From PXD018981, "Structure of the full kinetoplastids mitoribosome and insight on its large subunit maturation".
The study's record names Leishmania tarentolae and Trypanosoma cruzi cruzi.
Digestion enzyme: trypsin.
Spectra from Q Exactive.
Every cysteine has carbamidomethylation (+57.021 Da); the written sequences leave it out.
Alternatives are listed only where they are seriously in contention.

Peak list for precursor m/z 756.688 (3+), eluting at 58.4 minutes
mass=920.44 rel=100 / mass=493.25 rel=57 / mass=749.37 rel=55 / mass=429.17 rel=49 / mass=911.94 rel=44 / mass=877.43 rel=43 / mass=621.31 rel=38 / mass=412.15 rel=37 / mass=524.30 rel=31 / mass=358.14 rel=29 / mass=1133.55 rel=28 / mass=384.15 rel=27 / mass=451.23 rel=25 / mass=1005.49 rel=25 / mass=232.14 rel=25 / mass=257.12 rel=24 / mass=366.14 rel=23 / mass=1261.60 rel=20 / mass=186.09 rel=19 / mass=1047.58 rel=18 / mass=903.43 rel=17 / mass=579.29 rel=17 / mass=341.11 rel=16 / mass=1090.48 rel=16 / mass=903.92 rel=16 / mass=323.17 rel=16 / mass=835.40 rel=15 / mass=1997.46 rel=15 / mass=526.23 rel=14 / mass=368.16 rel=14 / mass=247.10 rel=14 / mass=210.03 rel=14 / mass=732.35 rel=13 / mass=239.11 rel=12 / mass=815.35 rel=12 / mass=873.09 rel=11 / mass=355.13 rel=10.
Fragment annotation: 232.14 -> y2; 493.25 -> y5; 621.31 -> y6; 749.37 -> y7; 877.43 -> y8; 1005.49 -> y9; 1133.55 -> y10; 1261.60 -> y11; 920.44 -> y16(2+); 358.14 -> b4; 429.17 -> b5; 526.23 -> b6; 732.35 -> y7-NH3; 911.94 -> y16-NH3(2+); 341.11 -> b4-NH3; 412.15 -> b5-NH3; 186.09 -> int(GQ); 257.12 -> int(QQ); 323.17 -> int(PPQ); 451.23 -> int(PPQQ); 579.29 -> int(PPQQQ)
Candidate: N[Deamidated]GGQAPPQQQQQQQQQGGFGR
Confidence in the match: 0.85
Lower-ranked matches: nothing close
Mods: deamidation on N1
Chemical formula: C92H142N34O34
Theoretical neutral mass: 2267.0428 Da
Matched intensity: 72%
Neutral mass: 2267.042 Da
Order not shown by the fragments: N1-Q4, P7-Q10, G17-F19, G20-R21